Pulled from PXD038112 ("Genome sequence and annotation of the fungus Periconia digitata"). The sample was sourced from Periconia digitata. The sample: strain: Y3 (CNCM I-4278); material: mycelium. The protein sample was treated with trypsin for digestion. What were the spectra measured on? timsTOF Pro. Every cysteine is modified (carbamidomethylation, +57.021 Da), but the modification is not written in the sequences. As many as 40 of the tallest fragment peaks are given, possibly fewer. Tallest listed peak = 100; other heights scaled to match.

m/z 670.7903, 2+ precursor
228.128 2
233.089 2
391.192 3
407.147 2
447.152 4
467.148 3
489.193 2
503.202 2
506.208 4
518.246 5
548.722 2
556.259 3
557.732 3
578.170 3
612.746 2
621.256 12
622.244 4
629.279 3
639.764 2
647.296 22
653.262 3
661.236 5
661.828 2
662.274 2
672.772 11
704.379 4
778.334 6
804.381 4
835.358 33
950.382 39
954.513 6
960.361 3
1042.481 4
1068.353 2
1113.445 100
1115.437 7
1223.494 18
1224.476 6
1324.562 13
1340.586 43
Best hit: VQYDGMEDLDR 99%
PTMs: none; Formula: C55H85N15O22S; Protein: Eukaryotic translation initiation factor 3 subunit L (PDIGIT_LOCUS13598, A0A9W4USP4); Location: 26-36; Organism: Periconia digitata; Neutral mass: 1339.566 Da; Order not shown by the fragments: E7-R11
Peak annotations:
y9 1113.445
y8 950.382
y7 835.358
y5 647.296
y10-H2O 1223.494
y10²⁺ 621.256
y10-NH3 1224.476
y6 778.334
y5-H2O 629.279
b3 391.192
precursor-NH3²⁺ 662.274
b4-NH3 489.193
y10-NH3²⁺ 612.746